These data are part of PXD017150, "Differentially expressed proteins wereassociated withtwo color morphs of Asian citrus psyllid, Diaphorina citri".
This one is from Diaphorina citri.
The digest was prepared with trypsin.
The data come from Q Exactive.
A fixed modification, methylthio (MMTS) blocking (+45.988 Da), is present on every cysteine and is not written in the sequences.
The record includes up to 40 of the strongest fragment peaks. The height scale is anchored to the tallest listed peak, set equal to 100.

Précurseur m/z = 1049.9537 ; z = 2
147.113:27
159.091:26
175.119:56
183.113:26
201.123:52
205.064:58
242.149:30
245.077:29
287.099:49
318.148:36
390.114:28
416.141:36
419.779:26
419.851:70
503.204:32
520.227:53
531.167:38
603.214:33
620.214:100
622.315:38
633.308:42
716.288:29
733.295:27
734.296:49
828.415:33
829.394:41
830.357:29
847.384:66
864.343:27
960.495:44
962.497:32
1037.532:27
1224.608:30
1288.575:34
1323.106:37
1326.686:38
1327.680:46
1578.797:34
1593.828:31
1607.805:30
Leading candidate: GM(ox)IDTEALIQM(ox)MIGGGDEDA
Posterior probability: 80%
Next best: GM(ox)IDTEALIQMM(ox)IGGGDEDA (confidence 10%)
The peaks do not settle the modification site.
Protein match: Myosin regulatory light chain 2 (LOC103515034, A0A3Q0J580); Taxon: Diaphorina citri; Measured neutral mass: 2097.893 Da
Peak annotations under the best match: b2 205.064 | internal-GGGD 287.099 | b3 318.148 | internal-IQM(ox)M 520.227 | y7 620.214 | b7-H2O 716.288 | y8 733.295 | b7 734.296 | b8 847.384 | y9 864.343